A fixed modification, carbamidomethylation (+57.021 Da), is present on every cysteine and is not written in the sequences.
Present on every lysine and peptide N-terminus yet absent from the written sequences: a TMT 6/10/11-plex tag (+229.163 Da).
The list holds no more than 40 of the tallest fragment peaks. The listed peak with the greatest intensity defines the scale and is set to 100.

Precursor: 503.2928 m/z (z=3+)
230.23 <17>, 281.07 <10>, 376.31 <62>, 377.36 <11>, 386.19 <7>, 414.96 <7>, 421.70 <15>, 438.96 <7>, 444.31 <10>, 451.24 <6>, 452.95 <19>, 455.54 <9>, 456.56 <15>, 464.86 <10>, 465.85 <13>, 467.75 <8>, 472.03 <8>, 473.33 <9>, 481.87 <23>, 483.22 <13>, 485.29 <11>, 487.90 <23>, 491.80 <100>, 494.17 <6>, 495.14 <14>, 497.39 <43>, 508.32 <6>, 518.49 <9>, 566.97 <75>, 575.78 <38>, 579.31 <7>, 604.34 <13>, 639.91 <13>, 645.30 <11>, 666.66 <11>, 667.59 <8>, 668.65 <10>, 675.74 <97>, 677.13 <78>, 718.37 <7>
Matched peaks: 376.31 y1, 604.34 y3, 718.37 y4, 575.78 y7++, 452.95 b5++, 566.97 b7++, 473.33 y2-H2O, 414.96 y5-H2O++, 645.30 b3-NH3, 377.36 y1 isotope
Top candidate: ERFQNLDK
Estimated confidence: 99%
Next best: none
Modified residues: only the fixed ones
Calculated monoisotopic mass: 1506.8560 Da
Precursor mass error: +0.4 ppm
Matched intensity: 29%
Backbone bonds with an ion: 4 of 7
Protein match: Actin-related protein 2/3 complex subunit 1B (ARPC1B, O15143)
Position in protein: 300-307

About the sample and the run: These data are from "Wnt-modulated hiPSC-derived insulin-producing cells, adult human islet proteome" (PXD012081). Sample origin: Homo sapiens. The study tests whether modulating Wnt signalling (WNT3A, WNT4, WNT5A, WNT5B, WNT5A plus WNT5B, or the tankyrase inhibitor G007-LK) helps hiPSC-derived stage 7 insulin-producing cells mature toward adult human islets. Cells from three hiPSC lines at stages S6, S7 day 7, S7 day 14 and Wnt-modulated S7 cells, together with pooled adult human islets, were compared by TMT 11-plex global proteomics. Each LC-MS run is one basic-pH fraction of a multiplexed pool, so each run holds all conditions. Conditions of this sample: run type: fraction series; material: hiPSC-derived pancreatic endocrine cells and adult pancreatic islets (mixed in TMT pool); extract: basic pH reversed-phase peptide fraction. Digestion enzyme: trypsin. Instrument: Orbitrap Fusion, CID. Expect fragment mass errors of up to 0.5 m/z.